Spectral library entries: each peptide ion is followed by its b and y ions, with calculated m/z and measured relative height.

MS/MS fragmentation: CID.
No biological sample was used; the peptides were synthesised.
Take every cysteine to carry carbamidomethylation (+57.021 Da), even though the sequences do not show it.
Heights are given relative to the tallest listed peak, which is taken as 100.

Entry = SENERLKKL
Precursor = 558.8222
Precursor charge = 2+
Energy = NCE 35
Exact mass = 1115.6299
217.082 = 4.0 <b2+>;
260.197 = 36.0 <y2+>;
388.292 = 5.0 <y3+>;
429.227 = 5.0 <b7++>;
450.785 = 38.0 <y7++>;
460.167 = 2.0 <b4+>;
493.275 = 100.0 <b8++>;
501.376 = 2.0 <y4+>;
515.306 = 2.0 <y8++>;
616.269 = 6.0 <b5+>;
657.477 = 8.0 <y5+>;
729.353 = 13.0 <b6+>;
786.520 = 2.0 <y6+>;
857.448 = 95.0 <b7+>;
900.562 = 8.0 <y7+>

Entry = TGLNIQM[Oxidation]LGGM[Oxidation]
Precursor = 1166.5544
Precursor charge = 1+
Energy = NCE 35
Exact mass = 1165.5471
393.180 = 4.1 <y4+>;
499.287 = 3.1 <b5+>;
540.216 = 44.3 <y5+>;
627.346 = 3.1 <b6+>;
668.274 = 53.6 <y6+>;
774.381 = 38.1 <b7+>;
781.358 = 11.3 <y7+>;
887.466 = 100.0 <b8+>;
895.401 = 12.4 <y8+>;
944.487 = 38.1 <b9+>;
1001.508 = 57.7 <b10+>;
1008.485 = 10.3 <y9+>;
1065.507 = 6.2 <y10+>

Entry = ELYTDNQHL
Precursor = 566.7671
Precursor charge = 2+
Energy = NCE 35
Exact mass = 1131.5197
243.134 = 13.2 <b2+>;
269.161 = 7.6 <y2+>;
364.172 = 9.4 <y6++>;
397.219 = 9.4 <y3+>;
406.197 = 7.6 <b3+>;
445.704 = 100.0 <y7++>;
501.220 = 41.5 <b8++>;
502.246 = 30.2 <y8++>;
507.245 = 5.7 <b4+>;
511.262 = 45.3 <y4+>;
622.272 = 3.8 <b5+>;
626.289 = 56.6 <y5+>;
727.337 = 75.5 <y6+>;
890.400 = 32.1 <y7+>;
1001.432 = 1.9 <b8+>;
1003.484 = 5.7 <y8+>

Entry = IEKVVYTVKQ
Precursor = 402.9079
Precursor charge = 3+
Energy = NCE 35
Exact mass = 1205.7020
147.076 = 10.2 <y1+>;
186.118 = 5.1 <b3++>;
238.147 = 15.3 <y4++>;
243.134 = 22.0 <b2+>;
275.171 = 15.3 <y2+>;
285.186 = 15.3 <b5++>;
319.679 = 32.2 <y5++>;
366.718 = 39.0 <b6++>;
369.213 = 11.9 <y6++>;
371.229 = 11.9 <b3+>;
374.240 = 49.1 <y3+>;
417.242 = 5.1 <b7++>;
418.747 = 5.1 <y7++>;
466.776 = 20.3 <b8++>;
470.297 = 23.7 <b4+>;
475.287 = 81.3 <y4+>;
482.795 = 52.5 <y8++>;
530.824 = 11.9 <b9++>;
547.316 = 100.0 <y9++>;
569.366 = 22.0 <b5+>;
638.351 = 30.5 <y5+>;
732.429 = 5.1 <b6+>;
737.419 = 3.4 <y6+>;
833.477 = 1.7 <b7+>;
932.545 = 6.8 <b8+>

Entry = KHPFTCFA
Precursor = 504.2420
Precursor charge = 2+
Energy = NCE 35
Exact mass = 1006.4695
237.123 = 10.0 <y2+>;
266.161 = 27.0 <b2+>;
363.214 = 4.0 <b3+>;
386.184 = 5.0 <b6++>;
397.154 = 9.0 <y3+>;
459.718 = 100.0 <b7++>;
498.202 = 3.0 <y4+>;
510.282 = 6.0 <b4+>;
611.330 = 9.0 <b5+>;
645.270 = 5.0 <y5+>;
742.323 = 91.0 <y6+>;
771.361 = 20.0 <b6+>;
879.382 = 2.0 <y7+>;
918.429 = 3.0 <b7+>

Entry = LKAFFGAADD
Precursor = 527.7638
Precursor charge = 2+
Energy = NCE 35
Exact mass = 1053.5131
242.186 = 22.0 <b2+>;
249.072 = 23.0 <y2+>;
313.223 = 5.0 <b3+>;
320.109 = 17.0 <y3+>;
368.213 = 5.0 <b7++>;
391.146 = 6.0 <y4+>;
403.732 = 3.0 <b8++>;
448.167 = 60.0 <y5+>;
460.292 = 31.0 <b4+>;
461.245 = 100.0 <b9++>;
471.222 = 28.0 <y9++>;
595.236 = 42.0 <y6+>;
607.360 = 59.0 <b5+>;
664.382 = 10.0 <b6+>;
735.419 = 41.0 <b7+>;
742.304 = 11.0 <y7+>;
806.456 = 42.0 <b8+>;
813.341 = 66.0 <y8+>;
921.483 = 18.0 <b9+>;
941.436 = 6.0 <y9+>

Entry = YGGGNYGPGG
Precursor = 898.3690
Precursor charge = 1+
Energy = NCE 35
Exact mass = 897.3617
287.135 = 7.4 <y4+>;
335.135 = 3.7 <b4+>;
449.178 = 25.9 <b5+>;
450.198 = 51.9 <y5+>;
564.241 = 18.5 <y6+>;
612.241 = 100.0 <b6+>;
621.263 = 14.8 <y7+>;
669.263 = 92.6 <b7+>;
678.284 = 44.4 <y8+>;
735.306 = 11.1 <y9+>;
766.315 = 14.8 <b8+>;
823.337 = 29.6 <b9+>

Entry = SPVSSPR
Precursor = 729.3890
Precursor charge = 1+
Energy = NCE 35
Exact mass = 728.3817
272.172 = 100.0 <y2+>;
284.160 = 97.9 <b3+>;
359.204 = 29.2 <y3+>;
371.193 = 41.7 <b4+>;
446.236 = 54.2 <y4+>;
458.225 = 64.6 <b5+>;
545.304 = 70.8 <y5+>;
555.277 = 56.2 <b6+>;
642.357 = 35.4 <y6+>